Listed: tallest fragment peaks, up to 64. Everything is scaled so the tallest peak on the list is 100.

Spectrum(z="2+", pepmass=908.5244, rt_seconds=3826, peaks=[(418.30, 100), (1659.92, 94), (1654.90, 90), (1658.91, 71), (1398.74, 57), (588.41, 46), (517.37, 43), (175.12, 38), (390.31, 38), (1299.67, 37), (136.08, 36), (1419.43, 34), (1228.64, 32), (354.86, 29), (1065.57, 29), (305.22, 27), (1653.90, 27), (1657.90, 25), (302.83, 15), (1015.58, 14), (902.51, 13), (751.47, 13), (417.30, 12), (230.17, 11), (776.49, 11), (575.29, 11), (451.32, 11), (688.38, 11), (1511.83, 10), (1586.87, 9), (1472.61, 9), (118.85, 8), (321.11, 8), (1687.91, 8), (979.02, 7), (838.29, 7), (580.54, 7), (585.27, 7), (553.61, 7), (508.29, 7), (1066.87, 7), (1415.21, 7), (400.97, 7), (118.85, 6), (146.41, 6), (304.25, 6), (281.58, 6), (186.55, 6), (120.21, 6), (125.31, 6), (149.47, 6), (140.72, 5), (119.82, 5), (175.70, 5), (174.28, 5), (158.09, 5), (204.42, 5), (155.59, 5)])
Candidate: (tmtpro)-LVAYYTLIGASGQR
Reliability: very high, 99%
Elemental formula: C77[13C]7H135N19[15N]2O23
Theoretical neutral mass: 1815.0215 Da
Backbone bonds with an ion: 9 of 13
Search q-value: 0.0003
Protein match: Complement C3 (C3, P01027)
Protein's organism: Mus musculus
Stretches of unproven order: G9-Q13
Peak labels: [(136.08, "imm(Y)"), (158.09, "y1-NH3"), (175.12, "y1"), (305.22, "tag ion"), (390.31, "a1"), (418.30, "b1"), (517.37, "b2"), (575.29, "y6"), (588.41, "b3"), (688.38, "y7"), (751.47, "b4"), (902.51, "y9"), (1015.58, "b6"), (1065.57, "y10"), (1228.64, "y11"), (1299.67, "y12"), (1398.74, "y13")]

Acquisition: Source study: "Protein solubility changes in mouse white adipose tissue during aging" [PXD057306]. Sample source (organism): Mus musculus. Conditions of this sample: run type: fraction series; material: white adipose tissue; fraction: basic pH reverse phase fraction 19. The digestion used trypsin. Instrument = Q Exactive HF; fragmentation = HCD.